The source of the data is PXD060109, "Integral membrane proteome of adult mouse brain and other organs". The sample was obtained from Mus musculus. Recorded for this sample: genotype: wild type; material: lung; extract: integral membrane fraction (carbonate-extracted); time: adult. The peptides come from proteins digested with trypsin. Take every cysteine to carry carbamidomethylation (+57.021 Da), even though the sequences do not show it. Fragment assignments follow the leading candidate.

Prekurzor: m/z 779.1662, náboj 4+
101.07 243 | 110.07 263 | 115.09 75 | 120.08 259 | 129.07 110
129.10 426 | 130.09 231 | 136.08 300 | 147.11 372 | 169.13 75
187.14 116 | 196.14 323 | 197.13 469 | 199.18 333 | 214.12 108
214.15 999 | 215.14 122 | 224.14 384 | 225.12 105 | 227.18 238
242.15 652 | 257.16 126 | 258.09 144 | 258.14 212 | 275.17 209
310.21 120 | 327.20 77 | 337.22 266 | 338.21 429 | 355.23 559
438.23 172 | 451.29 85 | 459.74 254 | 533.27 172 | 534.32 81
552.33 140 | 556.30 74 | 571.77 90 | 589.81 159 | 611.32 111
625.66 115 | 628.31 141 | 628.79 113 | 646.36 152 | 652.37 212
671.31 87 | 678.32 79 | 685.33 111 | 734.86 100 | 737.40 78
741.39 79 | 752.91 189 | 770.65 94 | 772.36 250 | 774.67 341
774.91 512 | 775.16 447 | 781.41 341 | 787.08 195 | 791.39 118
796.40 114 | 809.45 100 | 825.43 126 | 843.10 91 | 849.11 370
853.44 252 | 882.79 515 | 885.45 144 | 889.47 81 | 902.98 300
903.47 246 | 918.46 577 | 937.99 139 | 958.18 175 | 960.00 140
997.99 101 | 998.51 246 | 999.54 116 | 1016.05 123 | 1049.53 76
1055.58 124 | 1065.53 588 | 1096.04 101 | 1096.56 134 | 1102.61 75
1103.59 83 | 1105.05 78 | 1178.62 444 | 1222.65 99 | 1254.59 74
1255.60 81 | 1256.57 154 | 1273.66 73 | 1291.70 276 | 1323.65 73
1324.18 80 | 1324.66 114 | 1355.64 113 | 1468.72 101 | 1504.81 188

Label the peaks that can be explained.
147.11 y1 +K; 275.17 y2 +Q; 438.23 y3 +Y; 652.37 y5 +TL; 781.41 y6 +E; 918.46 y7 +H; 459.74 y7++; 1065.53 y8 +F; 533.27 y8++; 1178.62 y9 +L; 589.81 y9++; 1291.70 y10 +I; 646.36 y10++; 1504.81 y13 +GGV; 752.91 y13++; 809.45 y14++ +I; 889.47 y15++ +C; 937.99 y16++ +P; 625.66 y16+++; 787.08 y20+++; 825.43 y21+++ +D; 849.11 y22+++ +A; 1323.65 y23++ +T; 882.79 y23+++; 958.18 y25+++ +LL; 242.15 b2 +QL; 355.23 b3 +L; 129.10 y1-H2O; 130.09 y1-NH3; 257.16 y2-H2O; 258.14 y2-NH3; 224.14 b2-H2O; 225.12 b2-NH3; 337.22 b3-H2O; 338.21 b3-NH3; 451.29 b4-NH3; 552.33 b5-NH3; 853.44 b8-NH3; 1222.65 b11-NH3; 796.40 b14-H2O++; 902.98 b17-H2O++; 903.47 b17-NH3++; 960.00 b18-NH3++; 1016.05 b19-H2O++; 1273.66 b23-NH3++; 101.07 a1; 214.15 a2; 774.67 prec-H2O++++; 774.91 prec-NH3++++; 187.14 int(LT-CO); 197.13 int(LT-H2O); 199.18 int(LL-CO); 214.12 int(VN); 215.14 int(LT); 227.18 int(LL); 258.09 int(PC); 327.20 int(IGGV); 110.07 immonium H; 120.08 immonium F; 136.08 immonium Y; 775.16 prec-NH3++++ M+1

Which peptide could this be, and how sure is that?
{"QLLLTADDRVNPCIGGVILFHETLYQK": "99%"}